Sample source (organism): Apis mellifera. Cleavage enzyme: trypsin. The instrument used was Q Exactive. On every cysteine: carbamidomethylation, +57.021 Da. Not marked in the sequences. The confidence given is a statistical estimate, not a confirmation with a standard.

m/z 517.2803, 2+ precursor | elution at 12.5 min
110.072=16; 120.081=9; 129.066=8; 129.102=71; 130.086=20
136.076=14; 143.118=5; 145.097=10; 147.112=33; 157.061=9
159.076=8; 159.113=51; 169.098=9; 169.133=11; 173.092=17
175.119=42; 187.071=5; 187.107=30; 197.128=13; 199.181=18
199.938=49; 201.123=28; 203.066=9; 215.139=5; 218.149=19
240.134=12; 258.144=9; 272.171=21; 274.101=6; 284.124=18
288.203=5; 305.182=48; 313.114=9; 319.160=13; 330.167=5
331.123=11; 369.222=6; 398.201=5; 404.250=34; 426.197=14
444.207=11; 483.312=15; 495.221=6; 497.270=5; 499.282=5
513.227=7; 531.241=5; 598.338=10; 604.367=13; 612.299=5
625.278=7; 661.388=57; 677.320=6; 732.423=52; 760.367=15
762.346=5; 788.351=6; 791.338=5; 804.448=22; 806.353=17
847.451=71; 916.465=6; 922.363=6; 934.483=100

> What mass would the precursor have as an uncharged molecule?
Computed: 1032.546 Da. Method: (m/z − 1.00728) × 2.

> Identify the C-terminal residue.
Lysine, i.e. K.

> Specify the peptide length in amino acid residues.
11 amino acid residues.

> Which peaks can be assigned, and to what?
147.112 is y1 | 218.149 is y2 | 305.182 is y3 | 404.250 is y4 | 604.367 is y6 | 661.388 is y7 | 732.423 is y8 | 847.451 is y9 | 934.483 is y10 | 187.107 is b2 | 129.102 is y1-H2O | 130.086 is y1-NH3 | 201.123 is y2-NH3 | 916.465 is y10-H2O | 169.098 is b2-H2O | 284.124 is b3-H2O | 612.299 is b7-H2O | 159.113 is a2 | 129.066 is int AG | 159.076 is int SA | 187.071 is int DA | 203.066 is int SD | 240.134 is int GSL-H2O | 258.144 is int GSL | 274.101 is int SDA | 331.123 is int SDAG

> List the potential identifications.
VSDAGSLVSAK
Confidence: 99%
Next best: -